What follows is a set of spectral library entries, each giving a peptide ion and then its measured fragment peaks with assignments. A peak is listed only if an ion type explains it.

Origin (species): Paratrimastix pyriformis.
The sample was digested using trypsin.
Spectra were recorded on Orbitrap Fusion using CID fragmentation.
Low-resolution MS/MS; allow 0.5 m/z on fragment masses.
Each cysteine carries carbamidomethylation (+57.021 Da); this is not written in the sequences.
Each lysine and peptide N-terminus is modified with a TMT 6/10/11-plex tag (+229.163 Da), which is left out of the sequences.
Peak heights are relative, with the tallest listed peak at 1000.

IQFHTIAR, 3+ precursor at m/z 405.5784
290.30 [26] y5-H2O++,
299.34 [33] y5++,
359.34 [42] y3+,
378.27 [60] b4++,
399.63 [1000] precursor-H2O+++,
428.77 [38] b5++,
460.33 [154] y4+,
461.49 [12] y4+ iso1,
471.25 [42] b2+,
520.86 [28] b7++,
618.32 [83] b3+,
619.37 [10] b3+ iso1
How sure: 99%

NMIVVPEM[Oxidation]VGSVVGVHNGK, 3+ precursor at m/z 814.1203
433.39 [89] y2+,
475.26 [65] b2+,
547.38 [126] y3+,
591.83 [57] y10++,
684.37 [293] y4+,
685.28 [34] y4+ iso1,
687.38 [222] b4+,
688.48 [35] b4+ iso1,
714.93 [39] y12++,
783.40 [106] y5+,
786.67 [1000] b5+,
827.92 [79] y14++,
840.53 [298] y6+,
877.68 [46] y15++,
939.51 [176] y7+,
947.64 [99] b16++,
1004.63 [50] b17++,
1038.66 [44] y8+,
1125.72 [41] y9+,
1159.65 [48] b8+,
1182.80 [40] y10+
How sure: 99%

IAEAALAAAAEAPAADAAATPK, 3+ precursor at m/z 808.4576
376.36 [39] y1+,
473.30 [644] y2+,
474.25 [167] y2+ iso1,
506.50 [110] b9++,
542.05 [126] b10++,
574.41 [114] y3+,
575.39 [27] y3+ iso1,
606.34 [93] b11++,
627.43 [87] y4-H2O+,
628.55 [22] y4-H2O+ iso1,
642.07 [196] b12++,
645.36 [69] y4+,
646.40 [21] y4+ iso1,
685.45 [17] b5+,
716.42 [26] y5+,
798.51 [22] b6+,
854.84 [103] b17++,
869.51 [58] b7+,
870.57 [20] b7+ iso1,
890.36 [206] b18++,
902.55 [20] y7+,
925.88 [236] b19++,
940.50 [64] b8+,
941.65 [48] b8+ iso1,
976.48 [1000] b20++,
1011.64 [75] b9+,
1012.81 [61] b9+ iso1,
1082.70 [49] b10+,
1083.80 [38] b10+ iso1,
1123.68 [74] y10-H2O+,
1141.74 [57] y10+,
1142.87 [44] y10+ iso1,
1211.81 [101] b11+,
1282.87 [126] b12+,
1283.86 [117] b12+ iso1
How sure: 99%

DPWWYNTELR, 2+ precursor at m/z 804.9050
288.22 [126] y2+,
345.29 [412] b1+,
600.35 [33] a3+,
628.23 [69] b3+,
632.33 [60] y5+,
778.51 [43] y6-NH3+,
786.37 [78] a4+,
795.53 [213] y6+,
814.45 [75] b4+,
977.53 [112] b5+,
981.45 [80] y7+,
1091.49 [60] b6+,
1167.66 [60] y8+,
1246.74 [23] y9-H2O+,
1247.67 [26] y9-NH3+,
1264.76 [1000] y9+,
1265.81 [159] y9+ iso1,
1303.79 [29] b8-H2O+,
1321.75 [240] b8+,
1434.84 [75] b9+
How sure: 99%